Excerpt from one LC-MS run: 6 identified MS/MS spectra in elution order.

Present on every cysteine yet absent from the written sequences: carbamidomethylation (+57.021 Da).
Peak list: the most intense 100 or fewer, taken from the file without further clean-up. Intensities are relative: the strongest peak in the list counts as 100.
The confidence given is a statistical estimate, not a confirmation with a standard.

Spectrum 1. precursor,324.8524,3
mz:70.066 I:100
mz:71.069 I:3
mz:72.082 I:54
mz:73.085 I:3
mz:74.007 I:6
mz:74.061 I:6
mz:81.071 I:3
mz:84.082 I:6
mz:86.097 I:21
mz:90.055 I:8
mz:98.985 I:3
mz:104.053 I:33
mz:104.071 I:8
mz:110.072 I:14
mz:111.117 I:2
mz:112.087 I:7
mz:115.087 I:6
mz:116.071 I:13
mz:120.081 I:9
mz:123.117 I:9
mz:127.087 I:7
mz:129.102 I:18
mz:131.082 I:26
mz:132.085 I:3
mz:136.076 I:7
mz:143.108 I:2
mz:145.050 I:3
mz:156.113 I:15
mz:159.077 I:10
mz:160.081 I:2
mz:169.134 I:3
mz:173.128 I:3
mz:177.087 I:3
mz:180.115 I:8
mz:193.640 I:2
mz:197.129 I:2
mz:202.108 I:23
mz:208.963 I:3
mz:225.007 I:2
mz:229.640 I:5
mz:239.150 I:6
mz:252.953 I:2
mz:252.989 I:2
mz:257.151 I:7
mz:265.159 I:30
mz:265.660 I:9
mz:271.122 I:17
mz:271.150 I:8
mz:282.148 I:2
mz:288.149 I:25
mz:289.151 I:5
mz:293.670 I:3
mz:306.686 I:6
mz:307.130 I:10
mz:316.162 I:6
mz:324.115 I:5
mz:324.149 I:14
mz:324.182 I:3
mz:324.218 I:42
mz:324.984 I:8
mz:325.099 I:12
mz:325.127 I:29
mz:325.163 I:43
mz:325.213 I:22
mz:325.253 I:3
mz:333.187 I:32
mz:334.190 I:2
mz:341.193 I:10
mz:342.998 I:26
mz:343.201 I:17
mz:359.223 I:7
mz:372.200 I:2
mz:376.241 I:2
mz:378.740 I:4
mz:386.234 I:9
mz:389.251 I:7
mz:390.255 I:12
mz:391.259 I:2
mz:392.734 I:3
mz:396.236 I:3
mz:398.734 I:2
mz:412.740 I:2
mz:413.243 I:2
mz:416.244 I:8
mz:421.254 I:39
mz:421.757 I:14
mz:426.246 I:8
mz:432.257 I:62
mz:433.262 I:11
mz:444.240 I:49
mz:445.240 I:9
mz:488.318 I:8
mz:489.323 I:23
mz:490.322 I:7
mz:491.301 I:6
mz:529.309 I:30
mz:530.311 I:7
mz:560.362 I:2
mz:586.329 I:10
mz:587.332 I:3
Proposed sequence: MRVGPVRSA (confidence 99%)
Modified residues: none; Formula: C40H73N15O11S; Precursor error: +2.0 ppm; Protein: Tribbles homolog 1 (TRIB1, Q96RU8); Organism: Homo sapiens
Explained peaks:
m/z 90.055: y1
m/z 177.087: y2
m/z 333.187: y3
m/z 432.257: y4
m/z 529.309: y5
m/z 265.159: y5^2
m/z 586.329: y6
m/z 293.670: y6^2
m/z 343.201: y7^2
m/z 421.254: y8^2
m/z 288.149: b2
m/z 444.240: b4
m/z 271.150: b5^2
m/z 398.734: b7^2
m/z 159.077: y2-H2O
m/z 316.162: y3-NH3
m/z 412.740: y8-NH3^2
m/z 271.122: b2-NH3
m/z 359.223: a3
m/z 416.244: a4
m/z 169.134: int. PV-CO
m/z 197.129: int. PV
m/z 70.066: P immonium
m/z 72.082: V immonium
m/z 104.053: M immonium
m/z 112.087: R-NH3 immonium
m/z 71.069: P immonium isotope
m/z 73.085: V immonium isotope
m/z 160.081: y2-H2O isotope
m/z 265.660: y5^2 isotope
m/z 289.151: b2 isotope
m/z 334.190: y3 isotope
m/z 413.243: y8-NH3^2 isotope
m/z 421.757: y8^2 isotope
m/z 433.262: y4 isotope
m/z 445.240: b4 isotope
m/z 530.311: y5 isotope
m/z 587.332: y6 isotope

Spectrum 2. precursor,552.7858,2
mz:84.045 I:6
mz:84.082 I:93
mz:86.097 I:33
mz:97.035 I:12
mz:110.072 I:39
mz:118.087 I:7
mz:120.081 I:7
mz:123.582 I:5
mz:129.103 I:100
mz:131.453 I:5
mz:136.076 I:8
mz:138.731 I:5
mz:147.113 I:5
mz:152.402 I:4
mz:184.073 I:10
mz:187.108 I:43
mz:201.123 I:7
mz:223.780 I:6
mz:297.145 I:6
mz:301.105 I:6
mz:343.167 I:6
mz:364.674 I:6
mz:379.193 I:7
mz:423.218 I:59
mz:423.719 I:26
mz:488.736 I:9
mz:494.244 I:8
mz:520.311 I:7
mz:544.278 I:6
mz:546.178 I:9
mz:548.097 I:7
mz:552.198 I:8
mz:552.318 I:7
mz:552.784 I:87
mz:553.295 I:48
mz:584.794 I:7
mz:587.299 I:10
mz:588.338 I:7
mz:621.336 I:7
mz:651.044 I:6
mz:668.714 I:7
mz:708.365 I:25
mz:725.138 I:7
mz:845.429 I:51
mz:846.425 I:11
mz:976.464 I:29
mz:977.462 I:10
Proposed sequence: KMHREQ[Deamidated]FK (confidence 95%)
Modified residues: deamidation on Q6; Formula: C48H77N15O13S; Precursor error: +2.2 ppm
Explained peaks:
m/z 147.113: y1
m/z 423.218: y3
m/z 708.365: y5
m/z 845.429: y6
m/z 976.464: y7
m/z 488.736: y7^2
m/z 129.103: y1-H2O
m/z 379.193: b3-H2O
m/z 544.278: parent-NH3^2
m/z 552.784: parent^2
m/z 84.045: E-H2O immonium
m/z 84.082: K-NH3 immonium
m/z 110.072: H immonium
m/z 120.081: F immonium
m/z 846.425: y6 isotope
m/z 977.462: y7 isotope

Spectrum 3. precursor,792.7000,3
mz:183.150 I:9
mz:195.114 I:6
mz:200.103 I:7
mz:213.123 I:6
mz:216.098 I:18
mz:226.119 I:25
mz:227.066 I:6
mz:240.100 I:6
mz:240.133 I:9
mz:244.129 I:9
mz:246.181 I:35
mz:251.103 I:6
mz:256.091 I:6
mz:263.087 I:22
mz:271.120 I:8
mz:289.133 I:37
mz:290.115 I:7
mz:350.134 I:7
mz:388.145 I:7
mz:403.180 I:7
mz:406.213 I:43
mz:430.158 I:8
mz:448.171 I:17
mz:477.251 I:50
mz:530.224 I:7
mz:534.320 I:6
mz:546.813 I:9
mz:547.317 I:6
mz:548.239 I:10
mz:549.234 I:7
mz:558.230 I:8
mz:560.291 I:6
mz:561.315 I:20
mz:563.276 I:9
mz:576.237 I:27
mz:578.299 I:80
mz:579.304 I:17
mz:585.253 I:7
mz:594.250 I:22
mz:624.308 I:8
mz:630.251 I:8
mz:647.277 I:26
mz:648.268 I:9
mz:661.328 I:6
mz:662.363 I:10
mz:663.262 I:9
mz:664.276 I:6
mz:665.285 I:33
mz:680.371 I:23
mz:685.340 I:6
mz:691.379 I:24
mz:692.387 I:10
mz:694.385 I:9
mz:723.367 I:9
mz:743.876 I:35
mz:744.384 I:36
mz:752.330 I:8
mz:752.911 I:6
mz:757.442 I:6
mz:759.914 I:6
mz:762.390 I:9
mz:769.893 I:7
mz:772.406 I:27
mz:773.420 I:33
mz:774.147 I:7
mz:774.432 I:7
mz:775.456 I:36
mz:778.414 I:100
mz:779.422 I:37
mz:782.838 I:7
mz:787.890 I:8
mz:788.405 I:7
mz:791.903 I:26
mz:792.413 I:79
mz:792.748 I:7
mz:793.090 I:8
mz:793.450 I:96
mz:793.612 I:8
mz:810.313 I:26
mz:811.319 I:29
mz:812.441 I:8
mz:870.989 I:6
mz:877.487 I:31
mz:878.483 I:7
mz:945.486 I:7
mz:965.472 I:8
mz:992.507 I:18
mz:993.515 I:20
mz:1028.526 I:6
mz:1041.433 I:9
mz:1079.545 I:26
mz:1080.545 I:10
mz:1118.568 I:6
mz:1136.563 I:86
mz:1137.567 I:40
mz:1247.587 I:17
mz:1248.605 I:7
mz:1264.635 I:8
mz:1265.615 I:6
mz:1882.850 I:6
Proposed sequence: [Carbamyl]-SYTQAASSDSAQGSDVSLTACKV (confidence 90%)
Modified residues: carbamylation on the N-terminus; Formula: C95H154N28O41S; Precursor error: +9.9 ppm; Protein: HLA class I histocompatibility antigen, A alpha chain (HLA-A, P04439); Organism: Homo sapiens
Explained peaks:
m/z 246.181: y2
m/z 406.213: y3
m/z 477.251: y4
m/z 578.299: y5
m/z 691.379: y6
m/z 778.414: y7
m/z 877.487: y8
m/z 992.507: y9
m/z 1079.545: y10
m/z 1136.563: y11
m/z 1264.635: y12
m/z 594.250: b5
m/z 665.285: b6
m/z 752.330: b7
m/z 1041.433: b10
m/z 560.291: y5-H2O
m/z 1118.568: y11-H2O
m/z 1247.587: y12-NH3
m/z 624.308: y12-NH3^2
m/z 576.237: b5-H2O
m/z 647.277: b6-H2O
m/z 648.268: b6-NH3
m/z 200.103: int. QA
m/z 289.133: int. CK
m/z 388.145: int. QGSD
m/z 579.304: y5 isotope
m/z 692.387: y6 isotope
m/z 779.422: y7 isotope
m/z 993.515: y9 isotope
m/z 1080.545: y10 isotope
m/z 1137.567: y11 isotope

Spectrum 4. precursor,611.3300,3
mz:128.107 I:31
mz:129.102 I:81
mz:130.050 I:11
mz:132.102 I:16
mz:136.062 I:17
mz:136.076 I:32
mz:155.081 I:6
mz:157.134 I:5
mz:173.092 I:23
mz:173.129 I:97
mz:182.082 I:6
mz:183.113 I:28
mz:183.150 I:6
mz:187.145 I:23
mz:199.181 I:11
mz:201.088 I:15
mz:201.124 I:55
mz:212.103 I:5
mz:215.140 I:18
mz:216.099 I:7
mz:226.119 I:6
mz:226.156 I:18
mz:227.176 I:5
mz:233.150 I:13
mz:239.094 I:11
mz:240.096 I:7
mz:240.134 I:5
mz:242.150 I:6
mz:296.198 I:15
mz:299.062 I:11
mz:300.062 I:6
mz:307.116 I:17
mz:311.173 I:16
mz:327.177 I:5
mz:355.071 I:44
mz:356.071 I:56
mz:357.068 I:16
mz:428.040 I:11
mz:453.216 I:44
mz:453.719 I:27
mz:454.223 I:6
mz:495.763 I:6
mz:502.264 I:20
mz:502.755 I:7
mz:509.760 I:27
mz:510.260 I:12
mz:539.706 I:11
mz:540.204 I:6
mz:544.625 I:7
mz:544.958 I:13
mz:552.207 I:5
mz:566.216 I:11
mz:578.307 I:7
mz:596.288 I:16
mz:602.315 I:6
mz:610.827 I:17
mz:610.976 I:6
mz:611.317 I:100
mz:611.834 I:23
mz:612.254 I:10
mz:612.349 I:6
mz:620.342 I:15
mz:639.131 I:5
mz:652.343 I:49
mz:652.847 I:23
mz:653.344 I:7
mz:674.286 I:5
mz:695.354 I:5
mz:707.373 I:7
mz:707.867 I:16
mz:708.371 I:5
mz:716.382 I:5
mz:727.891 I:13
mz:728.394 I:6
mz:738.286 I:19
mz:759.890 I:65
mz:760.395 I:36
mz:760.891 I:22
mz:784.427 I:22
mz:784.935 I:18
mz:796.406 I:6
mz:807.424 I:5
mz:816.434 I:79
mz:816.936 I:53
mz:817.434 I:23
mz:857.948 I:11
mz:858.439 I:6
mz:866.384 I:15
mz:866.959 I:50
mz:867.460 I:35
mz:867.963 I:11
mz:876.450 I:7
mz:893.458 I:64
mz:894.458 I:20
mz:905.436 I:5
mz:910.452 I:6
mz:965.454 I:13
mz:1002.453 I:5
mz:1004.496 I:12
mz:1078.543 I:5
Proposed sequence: VTLSQPKIVKWDRDM[Oxidation] (confidence 99%)
Modified residues: oxidation on M15; Formula: C81H134N22O24S; Precursor error: +1.1 ppm; Protein: Beta-2-microglobulin (B2M, P61769); Organism: Homo sapiens
Explained peaks:
m/z 552.207: y4
m/z 738.286: y5
m/z 866.384: y6
m/z 965.454: y7
m/z 1078.543: y8
m/z 652.343: y10^2
m/z 716.382: y11^2
m/z 759.890: y12^2
m/z 816.434: y13^2
m/z 544.625: y13^3
m/z 866.959: y14^2
m/z 578.307: y14^3
m/z 201.124: b2
m/z 674.286: y5-CH4SO
m/z 707.373: y11-H2O^2
m/z 707.867: y11-NH3^2
m/z 727.891: y12-CH4SO^2
m/z 807.424: y13-H2O^2
m/z 857.948: y14-H2O^2
m/z 183.113: b2-H2O
m/z 296.198: b3-H2O
m/z 173.129: a2
m/z 544.958: y13^3 isotope
m/z 652.847: y10^2 isotope
m/z 653.344: y10^2 2nd isotope
m/z 708.371: y11-NH3^2 isotope
m/z 728.394: y12-CH4SO^2 isotope
m/z 760.395: y12^2 isotope
m/z 760.891: y12^2 2nd isotope
m/z 816.936: y13^2 isotope
m/z 817.434: y13^2 2nd isotope
m/z 867.460: y14^2 isotope
m/z 867.963: y14^2 2nd isotope

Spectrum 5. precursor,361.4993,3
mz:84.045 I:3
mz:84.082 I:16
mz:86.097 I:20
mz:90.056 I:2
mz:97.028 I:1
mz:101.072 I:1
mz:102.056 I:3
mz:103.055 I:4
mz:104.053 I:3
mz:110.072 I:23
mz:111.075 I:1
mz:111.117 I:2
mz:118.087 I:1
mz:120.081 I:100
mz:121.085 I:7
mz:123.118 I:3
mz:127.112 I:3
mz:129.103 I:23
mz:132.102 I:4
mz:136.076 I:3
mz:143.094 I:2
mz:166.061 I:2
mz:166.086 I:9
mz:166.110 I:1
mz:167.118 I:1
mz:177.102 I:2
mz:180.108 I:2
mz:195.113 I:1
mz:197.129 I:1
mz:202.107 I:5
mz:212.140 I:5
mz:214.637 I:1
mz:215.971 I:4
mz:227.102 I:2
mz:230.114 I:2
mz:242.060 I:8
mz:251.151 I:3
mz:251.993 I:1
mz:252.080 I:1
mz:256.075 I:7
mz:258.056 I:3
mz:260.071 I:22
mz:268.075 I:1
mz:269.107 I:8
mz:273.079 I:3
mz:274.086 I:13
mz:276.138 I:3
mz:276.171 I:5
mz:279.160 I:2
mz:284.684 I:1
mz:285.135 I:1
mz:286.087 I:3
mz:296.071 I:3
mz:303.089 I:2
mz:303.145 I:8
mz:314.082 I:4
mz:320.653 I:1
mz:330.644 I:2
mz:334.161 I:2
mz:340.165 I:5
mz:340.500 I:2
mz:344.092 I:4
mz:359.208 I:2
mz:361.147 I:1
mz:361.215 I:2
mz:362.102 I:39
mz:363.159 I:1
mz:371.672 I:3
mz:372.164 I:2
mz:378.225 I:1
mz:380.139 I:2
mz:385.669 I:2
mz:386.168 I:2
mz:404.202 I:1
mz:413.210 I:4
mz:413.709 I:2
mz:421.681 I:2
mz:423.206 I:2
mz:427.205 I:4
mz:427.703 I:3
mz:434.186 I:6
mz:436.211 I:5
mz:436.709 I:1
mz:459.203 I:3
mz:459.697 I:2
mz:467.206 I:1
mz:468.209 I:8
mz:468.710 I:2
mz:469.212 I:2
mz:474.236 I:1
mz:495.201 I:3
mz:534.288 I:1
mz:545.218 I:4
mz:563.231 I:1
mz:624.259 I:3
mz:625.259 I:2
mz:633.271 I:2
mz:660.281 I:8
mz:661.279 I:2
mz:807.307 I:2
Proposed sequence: FKM[Oxidation]PEMHF (confidence 99%)
Modified residues: oxidation on M3; Formula: C50H71N11O12S2; Precursor error: +3.3 ppm; Protein: Neuroblast differentiation-associated protein AHNAK (AHNAK, Q09666); Organism: Homo sapiens
Explained peaks:
m/z 166.086: y1
m/z 303.145: y2
m/z 434.186: y3
m/z 563.231: y4
m/z 660.281: y5
m/z 330.644: y5^2
m/z 468.209: y7^2
m/z 276.171: b2
m/z 423.206: b3
m/z 459.203: b7^2
m/z 285.135: y2-H2O
m/z 545.218: y4-H2O
m/z 436.211: y7-CH4SO^2
m/z 459.697: y7-NH3^2
m/z 359.208: b3-CH4SO
m/z 340.165: parent-CH4SO^3
m/z 227.102: int. PE
m/z 269.107: int. MH
m/z 276.138: int. KM[Oxidation]
m/z 495.201: int. PEMH
m/z 84.045: E-H2O immonium
m/z 84.082: K-NH3 immonium
m/z 102.056: E immonium
m/z 104.053: M immonium
m/z 110.072: H immonium
m/z 120.081: F immonium
m/z 111.075: H immonium isotope
m/z 121.085: F immonium isotope
m/z 340.500: parent-CH4SO^3 isotope
m/z 436.709: y7-CH4SO^2 isotope
m/z 468.710: y7^2 isotope
m/z 469.212: y7^2 2nd isotope
m/z 661.279: y5 isotope

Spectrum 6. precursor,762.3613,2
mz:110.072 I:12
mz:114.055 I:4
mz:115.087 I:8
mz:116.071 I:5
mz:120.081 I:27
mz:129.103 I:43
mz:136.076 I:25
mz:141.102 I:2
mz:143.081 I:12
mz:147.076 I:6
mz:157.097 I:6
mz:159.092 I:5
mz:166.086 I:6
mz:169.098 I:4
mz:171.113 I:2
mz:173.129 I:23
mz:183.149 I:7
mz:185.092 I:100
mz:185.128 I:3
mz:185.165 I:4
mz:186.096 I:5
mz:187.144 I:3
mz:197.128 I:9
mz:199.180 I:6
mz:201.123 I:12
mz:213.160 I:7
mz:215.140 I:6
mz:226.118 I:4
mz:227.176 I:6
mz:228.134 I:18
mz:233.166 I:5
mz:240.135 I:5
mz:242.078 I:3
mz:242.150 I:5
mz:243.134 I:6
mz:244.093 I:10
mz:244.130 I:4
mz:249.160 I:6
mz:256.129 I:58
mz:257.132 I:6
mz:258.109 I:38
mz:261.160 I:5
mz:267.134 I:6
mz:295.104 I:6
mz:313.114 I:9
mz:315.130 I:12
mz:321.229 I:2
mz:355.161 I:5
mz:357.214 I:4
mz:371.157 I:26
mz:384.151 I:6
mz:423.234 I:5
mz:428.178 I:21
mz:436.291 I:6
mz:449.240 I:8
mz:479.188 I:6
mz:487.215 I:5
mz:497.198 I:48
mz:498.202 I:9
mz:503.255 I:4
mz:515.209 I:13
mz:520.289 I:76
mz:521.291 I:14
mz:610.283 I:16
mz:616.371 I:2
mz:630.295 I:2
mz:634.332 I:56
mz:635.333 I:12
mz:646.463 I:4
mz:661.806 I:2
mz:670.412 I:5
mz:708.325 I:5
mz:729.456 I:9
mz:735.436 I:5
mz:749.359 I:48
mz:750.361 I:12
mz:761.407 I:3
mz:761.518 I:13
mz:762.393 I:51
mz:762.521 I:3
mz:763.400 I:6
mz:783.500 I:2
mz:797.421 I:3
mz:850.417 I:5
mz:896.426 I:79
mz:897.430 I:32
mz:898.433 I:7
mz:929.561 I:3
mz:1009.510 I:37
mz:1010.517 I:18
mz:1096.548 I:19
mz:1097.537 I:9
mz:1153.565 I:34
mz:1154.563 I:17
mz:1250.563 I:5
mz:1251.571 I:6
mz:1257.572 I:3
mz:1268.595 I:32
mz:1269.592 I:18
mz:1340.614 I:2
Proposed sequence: [Acetyl]-AAADGSLFDNPRTF (confidence 99%)
Modified residues: acetylation on the N-terminus; Formula: C67H98N18O23; Precursor error: +1.9 ppm; Protein: ATP-dependent DNA helicase DDX31 (DDX31, Q9H8H2); Organism: Homo sapiens
Explained peaks:
m/z 166.086: y1
m/z 267.134: y2
m/z 423.234: y3
m/z 520.289: y4
m/z 634.332: y5
m/z 749.359: y6
m/z 896.426: y7
m/z 1009.510: y8
m/z 1096.548: y9
m/z 1153.565: y10
m/z 1268.595: y11
m/z 114.055: b1
m/z 185.092: b2
m/z 256.129: b3
m/z 371.157: b4
m/z 428.178: b5
m/z 515.209: b6
m/z 1251.571: y11-NH3
m/z 661.806: y12-NH3^2
m/z 497.198: b6-H2O
m/z 610.283: b7-H2O
m/z 1340.614: b13-H2O
m/z 157.097: a2
m/z 228.134: a3
m/z 487.215: a6
m/z 115.087: int. AA-CO
m/z 143.081: int. AA
m/z 173.129: int. SL-CO
m/z 201.123: int. SL
m/z 233.166: int. LF-CO
m/z 244.093: int. ADG
m/z 258.109: int. AAD
m/z 261.160: int. LF
m/z 315.130: int. AADG
m/z 120.081: F immonium
m/z 186.096: b2 isotope
m/z 257.132: b3 isotope
m/z 498.202: b6-H2O isotope
m/z 521.291: y4 isotope
m/z 635.333: y5 isotope
m/z 750.361: y6 isotope
m/z 897.430: y7 isotope
m/z 898.433: y7 2nd isotope
m/z 1010.517: y8 isotope
m/z 1154.563: y10 isotope
m/z 1269.592: y11 isotope

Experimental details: This one is from Homo sapiens. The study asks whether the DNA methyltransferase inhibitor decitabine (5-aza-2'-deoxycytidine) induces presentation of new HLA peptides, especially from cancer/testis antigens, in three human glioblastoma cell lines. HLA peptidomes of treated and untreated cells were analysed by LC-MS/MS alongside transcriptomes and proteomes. Conditions of this sample: material: glioblastoma cell line cells. Fragmentation by HCD.